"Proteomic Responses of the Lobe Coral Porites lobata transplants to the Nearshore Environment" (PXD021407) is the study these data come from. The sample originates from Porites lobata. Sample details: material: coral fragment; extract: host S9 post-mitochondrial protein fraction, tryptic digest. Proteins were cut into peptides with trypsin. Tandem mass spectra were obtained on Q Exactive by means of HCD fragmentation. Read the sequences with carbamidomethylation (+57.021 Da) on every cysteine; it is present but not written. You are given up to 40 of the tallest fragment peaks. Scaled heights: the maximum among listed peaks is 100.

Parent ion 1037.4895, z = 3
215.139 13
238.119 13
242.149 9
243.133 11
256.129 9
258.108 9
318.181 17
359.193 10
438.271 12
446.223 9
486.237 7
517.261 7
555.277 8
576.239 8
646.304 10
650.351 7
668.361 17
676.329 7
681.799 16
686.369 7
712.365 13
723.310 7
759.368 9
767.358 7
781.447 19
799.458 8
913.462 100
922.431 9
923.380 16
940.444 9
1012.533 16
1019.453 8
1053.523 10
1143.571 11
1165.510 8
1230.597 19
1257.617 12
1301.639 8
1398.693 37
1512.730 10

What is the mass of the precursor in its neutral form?
In daltons, 3109.447, from (m/z − 1.00728) × 3.

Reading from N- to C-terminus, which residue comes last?
Lysine, symbol K.

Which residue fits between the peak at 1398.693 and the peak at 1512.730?
For a gap of 114.037, the match is asparagine (N), with residue mass 114.043.

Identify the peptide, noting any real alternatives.
NPSNYFAEIEQSAFNPASMVPGIEASPDK - almost certain

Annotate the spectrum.
- 215.139: internal EI-CO
- 238.119: internal PAS-H2O
- 243.133: internal EI
- 256.129: internal PAS
- 258.108: internal EQ
- 359.193: y3
- 446.223: y4
- 486.237: internal PASMV
- 517.261: y5
- 555.277: internal PGIEAS
- 576.239: b5
- 646.304: y6
- 723.310: b6
- 913.462: y9
- 1012.533: y10
- 1019.453: b9-NH3
- 1143.571: y11
- 1165.510: b10
- 1230.597: y12
- 1301.639: y13
- 1398.693: y14
- 1512.730: y15

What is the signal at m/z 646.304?
mz=646.304; ion=y6; description=the last 6 residues (EASPDK), charge 1+

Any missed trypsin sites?
No site was missed.

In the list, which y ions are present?
y3, y4, y5, y6, y9, y10, y11, y12, y13, y14 and y15.

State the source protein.
Catalase (PLOB_00046201, A0ABN8PNA4), residues 318 to 346.